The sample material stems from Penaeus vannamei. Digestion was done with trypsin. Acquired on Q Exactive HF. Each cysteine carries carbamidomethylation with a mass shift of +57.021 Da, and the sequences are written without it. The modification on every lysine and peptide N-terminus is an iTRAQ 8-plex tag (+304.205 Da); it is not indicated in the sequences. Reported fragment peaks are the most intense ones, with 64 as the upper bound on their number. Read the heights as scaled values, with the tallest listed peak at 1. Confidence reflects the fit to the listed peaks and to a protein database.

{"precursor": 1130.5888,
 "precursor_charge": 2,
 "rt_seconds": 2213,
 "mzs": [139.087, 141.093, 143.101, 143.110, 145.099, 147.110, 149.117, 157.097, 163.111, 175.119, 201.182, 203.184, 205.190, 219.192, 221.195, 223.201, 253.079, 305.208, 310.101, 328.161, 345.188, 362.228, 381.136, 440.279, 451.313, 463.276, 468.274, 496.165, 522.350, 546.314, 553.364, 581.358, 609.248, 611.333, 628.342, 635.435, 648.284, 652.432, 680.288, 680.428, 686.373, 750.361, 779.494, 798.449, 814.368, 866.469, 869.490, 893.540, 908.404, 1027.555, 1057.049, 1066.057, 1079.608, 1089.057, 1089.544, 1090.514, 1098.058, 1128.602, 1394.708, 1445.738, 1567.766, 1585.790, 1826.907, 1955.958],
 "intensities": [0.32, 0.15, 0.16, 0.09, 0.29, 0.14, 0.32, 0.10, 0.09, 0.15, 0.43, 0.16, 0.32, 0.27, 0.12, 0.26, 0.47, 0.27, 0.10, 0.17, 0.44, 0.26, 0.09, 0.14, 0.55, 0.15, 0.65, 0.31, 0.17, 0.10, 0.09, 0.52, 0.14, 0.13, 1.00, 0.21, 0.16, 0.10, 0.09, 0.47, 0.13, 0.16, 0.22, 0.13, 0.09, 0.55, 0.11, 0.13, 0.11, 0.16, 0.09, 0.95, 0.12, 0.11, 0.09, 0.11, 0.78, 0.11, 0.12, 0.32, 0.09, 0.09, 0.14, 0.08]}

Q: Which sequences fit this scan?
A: YLVVNADEGEPGTCK
Chance of being right: 99%

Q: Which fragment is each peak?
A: 451.313 [y1], 866.469 [y5], 468.274 [b1], 581.358 [b2], 680.428 [b3], 779.494 [b4], 893.540 [b5], 1079.608 [b7], 1394.708 [b10], 440.279 [a1], 553.364 [a2], 652.432 [a3]

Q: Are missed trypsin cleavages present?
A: There are none.

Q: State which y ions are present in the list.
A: y1 and y5.

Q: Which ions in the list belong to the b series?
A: b1, b2, b3, b4, b5, b7 and b10.

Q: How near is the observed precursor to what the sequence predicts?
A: We calculate m/z 1130.5906, so the error is -1.6 ppm.